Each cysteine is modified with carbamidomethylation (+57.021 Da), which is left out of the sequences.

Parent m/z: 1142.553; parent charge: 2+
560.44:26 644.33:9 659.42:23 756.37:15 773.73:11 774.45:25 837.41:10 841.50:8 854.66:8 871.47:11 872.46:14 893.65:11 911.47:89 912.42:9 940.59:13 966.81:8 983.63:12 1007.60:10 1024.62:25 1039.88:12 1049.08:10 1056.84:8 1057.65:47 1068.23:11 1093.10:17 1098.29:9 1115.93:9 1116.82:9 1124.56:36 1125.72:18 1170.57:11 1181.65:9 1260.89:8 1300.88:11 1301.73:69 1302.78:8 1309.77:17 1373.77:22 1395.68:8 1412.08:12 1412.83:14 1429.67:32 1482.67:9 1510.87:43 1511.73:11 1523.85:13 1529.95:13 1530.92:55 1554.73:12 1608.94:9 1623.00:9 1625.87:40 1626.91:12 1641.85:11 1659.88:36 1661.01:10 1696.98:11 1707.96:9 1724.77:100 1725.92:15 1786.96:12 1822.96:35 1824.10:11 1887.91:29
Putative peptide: VAYQYETQYNLHDVYEK[+8.0142]L, probability 99%
Monoisotopic mass: 2283.0939 Da; Intensity explained: 69%; Backbone bonds with an ion: 13 of 17; Protein: Glutamyl-tRNA(Gln) amidotransferase subunit A (gatA, A6QIC8); Species: Staphylococcus aureus; Observed mass: 2283.091 Da
Peak identities: 560.44 is y4, 659.42 is y5, 774.45 is y6, 837.41 is b7-H2O, 911.47 is y7, 912.42 is y7 13C, 983.63 is b8, 1007.60 is y8-NH3, 1024.62 is y8, 1057.65 is y16^2, 1093.10 is y17^2, 1301.73 is y10, 1302.78 is y10 13C, 1373.77 is b11, 1412.83 is y11-NH3, 1429.67 is y11, 1510.87 is b12, 1511.73 is b12 13C, 1530.92 is y12, 1625.87 is b13, 1626.91 is b13 13C, 1641.85 is y13-H2O, 1659.88 is y13, 1661.01 is y13 13C, 1707.96 is b14-NH3, 1724.77 is b14, 1725.92 is b14 13C, 1822.96 is y14, 1824.10 is y14 13C, 1887.91 is b15

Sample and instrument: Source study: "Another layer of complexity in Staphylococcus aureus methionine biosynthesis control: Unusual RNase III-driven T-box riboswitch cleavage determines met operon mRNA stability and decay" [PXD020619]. Material from Staphylococcus aureus subsp. aureus str. Newman was analysed. Proteolytic enzyme: trypsin. Fragment ions were generated by CID. Expect fragment mass errors of up to 0.5 m/z.